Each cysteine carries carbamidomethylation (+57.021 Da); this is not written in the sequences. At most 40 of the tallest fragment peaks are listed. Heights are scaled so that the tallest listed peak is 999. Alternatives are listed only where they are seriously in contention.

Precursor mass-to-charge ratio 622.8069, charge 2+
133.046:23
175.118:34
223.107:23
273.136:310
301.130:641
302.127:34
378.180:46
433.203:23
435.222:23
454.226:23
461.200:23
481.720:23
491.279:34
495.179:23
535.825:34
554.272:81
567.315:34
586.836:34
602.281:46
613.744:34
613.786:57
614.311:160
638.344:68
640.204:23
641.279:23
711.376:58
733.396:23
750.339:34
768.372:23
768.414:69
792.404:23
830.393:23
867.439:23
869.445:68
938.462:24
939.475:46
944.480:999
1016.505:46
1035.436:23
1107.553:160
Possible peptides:
#1 HYPNELIACK	0.99
Modifications: only the fixed ones | Theoretical neutral mass: 1243.6019 Da | Bonds covered: 6 of 9 | Source protein: glutamine--fructose-6-phosphate transaminase (isomerizing) (CEY00_Acc17058, A0A2R6QKN4) | Species: Actinidia chinensis | Measured neutral mass: 1243.599 Da
Fragment annotation:
133.046:23 (?)
175.118:34 (?)
223.107:23 (?)
273.136:310 (a2+)
301.130:641 (b2+)
302.127:34 (?)
378.180:46 (y3+)
433.203:23 (?)
435.222:23 (?)
454.226:23 (?)
461.200:23 (?)
481.720:23 (?)
491.279:34 (?)
495.179:23 (?)
535.825:34 (?)
554.272:81 (y9++)
567.315:34 (int. PNELI)
586.836:34 (?)
602.281:46 (?)
613.744:34 (?)
613.786:57 (?)
614.311:160 (?)
638.344:68 (?)
640.204:23 (?)
641.279:23 (b5+)
711.376:58 (?)
733.396:23 (y6+)
750.339:34 (?)
768.372:23 (?)
768.414:69 (?)
792.404:23 (?)
830.393:23 (y7-NH3+)
867.439:23 (b7+)
869.445:68 (?)
938.462:24 (b8+)
939.475:46 (?)
944.480:999 (y8+)
1016.505:46 (?)
1035.436:23 (?)
1107.553:160 (y9+)

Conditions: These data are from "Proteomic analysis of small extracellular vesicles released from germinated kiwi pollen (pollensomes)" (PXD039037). Sample from Actinidia chinensis. The sample: material: extracellular vesicles from pollen; treatment: germinated pollen; medium: germination medium (10% sucrose, boric acid, calcium nitrate). The protease here was trypsin. The instrument in this experiment was TripleTOF 6600.